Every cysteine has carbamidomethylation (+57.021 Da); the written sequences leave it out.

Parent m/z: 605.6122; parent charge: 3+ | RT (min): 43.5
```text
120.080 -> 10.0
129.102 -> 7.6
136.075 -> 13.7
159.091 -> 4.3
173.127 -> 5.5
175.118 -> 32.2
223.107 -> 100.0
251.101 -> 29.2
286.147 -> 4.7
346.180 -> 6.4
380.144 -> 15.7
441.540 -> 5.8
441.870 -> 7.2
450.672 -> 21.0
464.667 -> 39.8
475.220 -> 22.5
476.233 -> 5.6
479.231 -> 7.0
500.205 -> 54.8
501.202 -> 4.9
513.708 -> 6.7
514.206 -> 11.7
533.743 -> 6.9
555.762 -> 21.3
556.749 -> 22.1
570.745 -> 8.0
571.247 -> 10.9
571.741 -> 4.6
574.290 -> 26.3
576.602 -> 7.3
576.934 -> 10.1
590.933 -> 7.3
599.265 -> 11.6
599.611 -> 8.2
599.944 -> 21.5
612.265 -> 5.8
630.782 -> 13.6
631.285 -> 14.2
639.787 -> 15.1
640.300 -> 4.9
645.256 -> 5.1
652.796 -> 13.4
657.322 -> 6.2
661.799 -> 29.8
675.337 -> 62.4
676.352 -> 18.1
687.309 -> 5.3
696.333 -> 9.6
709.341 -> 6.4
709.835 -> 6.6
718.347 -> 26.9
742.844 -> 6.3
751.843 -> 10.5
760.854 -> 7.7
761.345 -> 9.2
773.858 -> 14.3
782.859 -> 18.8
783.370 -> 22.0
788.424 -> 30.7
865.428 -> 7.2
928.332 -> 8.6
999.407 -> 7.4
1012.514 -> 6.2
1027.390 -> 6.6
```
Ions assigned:
* 136.08 = imm Y
* 175.12 = y1
* 223.11 = a2
* 251.10 = b2
* 286.15 = y2-H2O
* 380.14 = b3
* 475.22 = y4
* 479.23 = y13(3+)
* 574.29 = y5
* 576.60 = y15(3+)
* 576.93 = y15(3+) isotope
* 599.61 = prec-H2O(3+)
* 599.94 = prec-NH3(3+)
* 652.80 = y12-H2O(2+)
* 657.32 = y6-H2O
* 661.80 = y12(2+)
* 675.34 = y6
* 709.34 = y13-H2O(2+)
* 709.84 = y13-NH3(2+)
* 718.35 = y13(2+)
* 773.86 = y14-H2O(2+)
* 782.86 = y14(2+)
* 788.42 = y7
* 928.33 = b8
* 999.41 = a9
* 1027.39 = b9
Peptide: SYELPDGQVITVGNER with a calcium ion in place of two protons (+37.947 Da) (unlocalised)
Match probability: 90%
Neutral mass: 1813.815 Da

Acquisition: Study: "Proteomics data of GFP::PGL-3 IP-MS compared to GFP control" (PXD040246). Organism(s): Caenorhabditis elegans. Sample details: material: embryos; treatment: heat stress (26 °C); extract: GFP-Trap immunoprecipitation. The peptides result from digestion with trypsin. The instrument in this experiment was Orbitrap Exploris 480; ions were fragmented by HCD.